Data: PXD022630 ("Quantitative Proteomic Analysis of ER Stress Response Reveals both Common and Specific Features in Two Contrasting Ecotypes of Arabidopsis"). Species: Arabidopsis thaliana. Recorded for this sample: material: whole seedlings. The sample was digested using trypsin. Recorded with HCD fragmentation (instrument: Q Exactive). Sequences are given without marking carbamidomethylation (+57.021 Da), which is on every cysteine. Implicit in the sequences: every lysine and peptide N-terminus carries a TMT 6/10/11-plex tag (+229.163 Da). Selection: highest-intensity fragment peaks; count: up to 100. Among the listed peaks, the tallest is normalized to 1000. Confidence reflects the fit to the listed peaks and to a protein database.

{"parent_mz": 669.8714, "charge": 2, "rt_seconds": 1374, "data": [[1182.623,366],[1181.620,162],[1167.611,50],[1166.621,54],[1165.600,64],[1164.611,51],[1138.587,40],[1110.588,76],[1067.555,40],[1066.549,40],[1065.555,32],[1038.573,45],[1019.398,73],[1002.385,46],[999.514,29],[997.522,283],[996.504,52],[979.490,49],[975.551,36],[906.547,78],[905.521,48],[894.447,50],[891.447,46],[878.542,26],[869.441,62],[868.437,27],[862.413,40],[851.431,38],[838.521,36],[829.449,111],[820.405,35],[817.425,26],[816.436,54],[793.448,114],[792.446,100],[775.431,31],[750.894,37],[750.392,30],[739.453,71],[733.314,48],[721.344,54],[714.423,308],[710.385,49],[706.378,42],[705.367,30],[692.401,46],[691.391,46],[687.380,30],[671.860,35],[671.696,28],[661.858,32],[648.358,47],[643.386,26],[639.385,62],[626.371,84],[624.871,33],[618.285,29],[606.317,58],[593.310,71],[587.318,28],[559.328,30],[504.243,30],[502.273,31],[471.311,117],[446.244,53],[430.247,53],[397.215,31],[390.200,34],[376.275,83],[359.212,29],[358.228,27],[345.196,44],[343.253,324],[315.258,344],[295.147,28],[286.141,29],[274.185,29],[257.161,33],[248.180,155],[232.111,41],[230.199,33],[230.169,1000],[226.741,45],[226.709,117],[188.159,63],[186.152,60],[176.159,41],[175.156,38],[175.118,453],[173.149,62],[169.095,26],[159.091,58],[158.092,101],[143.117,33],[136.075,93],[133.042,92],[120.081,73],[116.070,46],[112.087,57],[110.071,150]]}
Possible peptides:
- LQYGTLCVR, 99%
Molecular formula: C56[13C]4H100N15[15N]O16S
Theoretical neutral mass: 1337.7328 Da
Mass error: -3.4 ppm
Intensity explained: 42%
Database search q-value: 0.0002
Observed mass: 1337.728 Da
Stretches of unproven order: none
Labelled peaks: R-NH3 immonium = 112.09 | C(cam) immonium = 133.04 | Y immonium = 136.08 | y1-NH3 = 158.09 | y1 = 175.12 | tag ion = 230.17 | y2-NH3 = 257.16 | y2 = 274.19 | a1 = 315.26 | b1 = 343.25 | b2 = 471.31 | y5 = 648.36 | b4 = 691.39 | y6 = 705.37 | b5-NH3 = 775.43 | b5 = 792.45 | y7 = 868.44 | b6 = 905.52 | y8 = 996.50 | b7 = 1065.56 | b7+i = 1066.55 | b7+2i = 1067.56 | b8 = 1164.61 | b8+i = 1165.60 | b8+2i = 1166.62 | b8+3i = 1167.61